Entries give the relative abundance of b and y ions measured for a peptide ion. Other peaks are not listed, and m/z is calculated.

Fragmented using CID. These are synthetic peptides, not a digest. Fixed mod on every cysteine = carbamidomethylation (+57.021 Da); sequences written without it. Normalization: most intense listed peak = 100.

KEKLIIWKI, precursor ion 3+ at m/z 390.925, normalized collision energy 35
132.102/17 <y1+>
193.624/1 <b3++>
250.166/2 <b4++>
258.145/9 <b2+>
260.197/13 <y2+>
280.184/34 <y4++>
306.708/37 <b5++>
336.726/10 <y5++>
363.250/38 <b6++>
386.240/11 <b3+>
446.276/69 <y3+>
456.289/8 <b7++>
457.315/9 <y7++>
499.324/7 <b4+>
521.837/100 <y8++>
559.360/75 <y4+>
612.408/15 <b5+>
672.444/7 <y5+>
725.492/4 <b6+>
785.528/1 <y6+>
911.571/5 <b7+>
913.623/1 <y7+>

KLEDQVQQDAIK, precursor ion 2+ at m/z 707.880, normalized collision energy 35
242.186/7 <b2+>
260.197/7 <y2+>
331.234/23 <y3+>
351.693/1 <y6++>
357.195/2 <b6++>
371.229/7 <b3+>
401.227/1 <y7++>
421.224/1 <b7++>
446.261/13 <y4+>
485.254/2 <b8++>
486.256/70 <b4+>
522.770/3 <y9++>
542.767/11 <b9++>
574.320/15 <y5+>
578.286/12 <b10++>
587.291/1 <y10++>
614.314/3 <b5+>
634.828/4 <b11++>
643.833/16 <y11++>
702.378/4 <y6+>
713.383/13 <b6+>
801.446/24 <y7+>
841.441/16 <b7+>
929.505/100 <y8+>
969.500/12 <b8+>
1044.532/48 <y9+>
1084.527/54 <b9+>
1155.564/42 <b10+>
1173.575/50 <y10+>
1268.648/54 <b11+>
1286.659/40 <y11+>

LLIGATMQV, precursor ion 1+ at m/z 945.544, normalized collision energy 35
340.259/1 <b3+>
377.185/3 <y3+>
397.281/1 <b4+>
468.318/10 <b5+>
478.233/9 <y4+>
549.270/5 <y5+>
569.366/45 <b6+>
606.292/20 <y6+>
700.406/56 <b7+>
719.376/47 <y7+>
828.465/100 <b8+>
832.460/2 <y8+>

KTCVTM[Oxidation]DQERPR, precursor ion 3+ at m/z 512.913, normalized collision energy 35
175.119/1 <y1+>
195.594/1 <b3++>
214.640/3 <y3++>
230.150/1 <b2+>
245.128/1 <b4++>
272.172/2 <y2+>
279.161/1 <y4++>
295.652/1 <b5++>
343.191/22 <y5++>
390.181/1 <b3+>
400.704/1 <y6++>
426.683/1 <b7++>
428.273/2 <y3+>
474.222/2 <y7++>
489.249/1 <b4+>
490.712/1 <b8++>
524.746/5 <y8++>
555.234/1 <b9++>
557.315/1 <y4+>
574.280/9 <y9++>
590.297/1 <b5+>
633.284/2 <b10++>
654.295/37 <y10++>
681.811/1 <b11++>
685.374/3 <y5+>
704.819/100 <y11++>
737.332/1 <b6+>
800.401/1 <y6+>
852.359/5 <b7+>
947.436/1 <y7+>
980.418/1 <b8+>
1048.484/1 <y8+>
1109.460/1 <b9+>
1362.614/1 <b11+>

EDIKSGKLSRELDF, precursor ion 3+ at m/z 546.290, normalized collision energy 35
166.086/18 <y1+>
243.632/1 <b4++>
245.077/8 <b2+>
281.113/17 <y2+>
287.148/1 <b5++>
315.658/1 <b6++>
340.174/3 <y5++>
358.161/4 <b3+>
383.690/1 <y6++>
394.197/2 <y3+>
436.248/5 <b8++>
479.764/13 <b9++>
504.280/5 <y8++>
523.240/3 <y4+>
532.790/6 <y9++>
557.814/17 <b10++>
573.288/1 <b5+>
576.306/49 <y10++>
622.336/6 <b11++>
630.309/4 <b6+>
640.354/29 <y11++>
678.878/13 <b12++>
679.341/23 <y5+>
696.896/37 <y12++>
736.391/100 <b13++>
754.409/7 <y13++>
758.404/8 <b7+>
766.373/45 <y6+>
871.488/3 <b8+>
879.457/24 <y7+>
958.520/1 <b9+>
1007.552/1 <y8+>
1064.573/1 <y9+>
1114.621/1 <b10+>
1151.605/1 <y10+>
1279.700/1 <y11+>
1356.748/1 <b12+>